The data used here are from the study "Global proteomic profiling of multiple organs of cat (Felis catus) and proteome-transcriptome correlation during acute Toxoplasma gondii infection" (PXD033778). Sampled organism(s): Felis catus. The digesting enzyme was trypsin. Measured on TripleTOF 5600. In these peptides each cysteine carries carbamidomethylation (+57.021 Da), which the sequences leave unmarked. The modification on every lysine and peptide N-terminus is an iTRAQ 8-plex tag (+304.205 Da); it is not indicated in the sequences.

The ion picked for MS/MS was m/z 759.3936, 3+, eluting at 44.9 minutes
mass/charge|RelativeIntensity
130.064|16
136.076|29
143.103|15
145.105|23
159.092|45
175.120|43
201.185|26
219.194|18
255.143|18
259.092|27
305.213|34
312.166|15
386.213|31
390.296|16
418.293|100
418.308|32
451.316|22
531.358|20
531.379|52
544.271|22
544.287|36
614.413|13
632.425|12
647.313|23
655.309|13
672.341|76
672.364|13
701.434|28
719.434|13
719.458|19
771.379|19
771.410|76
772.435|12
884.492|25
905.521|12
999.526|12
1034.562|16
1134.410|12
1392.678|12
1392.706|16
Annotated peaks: 175.120: y1 +R, 386.213: y4 +GGP, 544.287: y6 +SA, 672.341: y7 +Q, 771.410: y8 +V, 884.492: y9 +L, 999.526: y10 +D, 418.293: b1 +I, 531.379: b2 +L, 632.425: b3 +T, 719.458: b4 +S, 1392.706: b9, 255.143: y2-17, 312.166: y3-17, 655.309: y7-17, 614.413: b3-18, 390.296: a1, 259.092: internal EE, 159.092: immonium W, 305.213: intact tag
Peptide: ILTSWEENDLVQSAGGPR
Probability correct: 99%
PTMs: only the fixed ones | Elemental formula: C92[13C]7H158N27[15N]O33 | Calculated monoisotopic mass: 2275.1751 Da | Precursor error: -7.1 ppm | Intensity explained: 64% | Bond coverage: 11 of 17 | Protein's organism: Felis catus | Precursor neutral mass: 2275.159 Da | Order taken from the database: W5-N8, S13-A14, G15-P17